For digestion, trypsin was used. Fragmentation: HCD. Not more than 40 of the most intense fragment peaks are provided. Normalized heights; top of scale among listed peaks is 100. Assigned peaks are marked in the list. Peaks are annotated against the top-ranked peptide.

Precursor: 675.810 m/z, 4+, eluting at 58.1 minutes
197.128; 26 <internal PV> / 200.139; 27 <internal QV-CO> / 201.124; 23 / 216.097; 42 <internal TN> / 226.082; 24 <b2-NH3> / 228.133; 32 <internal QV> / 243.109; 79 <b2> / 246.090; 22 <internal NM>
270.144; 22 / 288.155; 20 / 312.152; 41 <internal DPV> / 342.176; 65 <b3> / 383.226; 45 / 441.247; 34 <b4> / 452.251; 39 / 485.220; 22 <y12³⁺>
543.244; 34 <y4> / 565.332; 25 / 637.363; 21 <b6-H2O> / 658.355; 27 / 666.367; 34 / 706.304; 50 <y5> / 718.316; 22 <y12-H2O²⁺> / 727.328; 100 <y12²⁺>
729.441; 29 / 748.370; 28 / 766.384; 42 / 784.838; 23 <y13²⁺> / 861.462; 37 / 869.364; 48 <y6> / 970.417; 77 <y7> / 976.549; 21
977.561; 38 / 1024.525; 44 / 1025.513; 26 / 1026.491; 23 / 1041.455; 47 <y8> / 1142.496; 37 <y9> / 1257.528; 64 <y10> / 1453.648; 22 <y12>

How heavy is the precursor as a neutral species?
The m/z less the proton mass (1.00728), all multiplied by 4, is 2699.211 Da.

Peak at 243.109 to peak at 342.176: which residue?
Gap 99.067: valine (V), residue mass 99.068.

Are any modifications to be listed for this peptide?
Reportable modification: yes; carbamidomethylation on C20.

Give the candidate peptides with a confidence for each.
1. NQVVLTMTNMDPVDTATYYC[Carbamidomethyl]AHR | 99%

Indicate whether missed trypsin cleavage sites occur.
Missed sites: 0.

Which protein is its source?
Immunoglobulin heavy variable 2-5 (IGHV2-5, P01817), residues 97 to 119.

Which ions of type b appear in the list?
b2, b3 and b4.